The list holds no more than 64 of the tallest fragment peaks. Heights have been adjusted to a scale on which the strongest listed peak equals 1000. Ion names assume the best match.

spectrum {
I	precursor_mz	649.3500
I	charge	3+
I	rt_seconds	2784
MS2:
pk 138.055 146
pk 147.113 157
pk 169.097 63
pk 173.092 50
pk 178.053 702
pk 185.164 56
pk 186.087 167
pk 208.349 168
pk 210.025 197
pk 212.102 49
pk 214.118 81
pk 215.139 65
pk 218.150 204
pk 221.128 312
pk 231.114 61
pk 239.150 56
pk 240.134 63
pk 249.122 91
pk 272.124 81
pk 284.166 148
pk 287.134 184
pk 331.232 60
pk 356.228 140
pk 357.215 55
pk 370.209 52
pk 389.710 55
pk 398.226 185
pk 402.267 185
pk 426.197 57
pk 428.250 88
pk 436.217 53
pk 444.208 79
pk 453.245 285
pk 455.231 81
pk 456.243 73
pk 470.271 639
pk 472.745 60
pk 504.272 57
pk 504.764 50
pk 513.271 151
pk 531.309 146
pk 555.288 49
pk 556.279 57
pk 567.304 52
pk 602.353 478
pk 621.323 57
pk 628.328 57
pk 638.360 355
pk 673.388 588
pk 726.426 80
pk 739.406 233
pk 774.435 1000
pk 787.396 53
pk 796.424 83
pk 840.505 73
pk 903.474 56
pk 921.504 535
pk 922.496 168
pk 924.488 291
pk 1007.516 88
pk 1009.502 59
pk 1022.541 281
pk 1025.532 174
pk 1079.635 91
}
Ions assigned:
147.11,y1
218.15,y2
331.23,y3
402.27,y4
531.31,y5
602.35,y6
673.39,y7
774.44,y8
921.50,y9
1022.54,y10
356.23,b3
470.27,b4
284.17,b5++
638.36,b6
739.41,b7
370.21,b7++
796.42,b8
924.49,b9
1025.53,b10
513.27,b10++
787.40,y16-NH3++
239.15,b2-H2O
240.13,b2-NH3
453.25,b4-NH3
389.71,b8-H2O++
1007.52,b10-H2O
504.27,b10-H2O++
504.76,b10-NH3++
628.33,b12-H2O++
169.10,internal PA
173.09,internal AT
186.09,internal GQ
212.10,internal NP
214.12,internal VN
221.13,internal TF-CO
231.11,internal TF-H2O
249.12,internal TF
272.12,internal AAE
287.13,internal TGQ
Match: KQVNPATGQTFTAAEALAK
Confidence in the match: 99%
Other possibilities: none
Formula: C85H140N24O28
Theoretical neutral mass: 1945.0269 Da
Bond coverage: 16 of 18
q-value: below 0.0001
Source protein: cytochrome-c oxidase (RAM_11170, A0A9R0U7J3)
Protein positions: 268-286
Species: Amycolatopsis mediterranei
Stretches of unproven order: K1-V3

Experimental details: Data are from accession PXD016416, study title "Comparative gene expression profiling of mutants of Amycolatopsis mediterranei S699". The material is from Amycolatopsis mediterranei S699. Proteins were proteolysed with trypsin. Spectrometer: Q Exactive.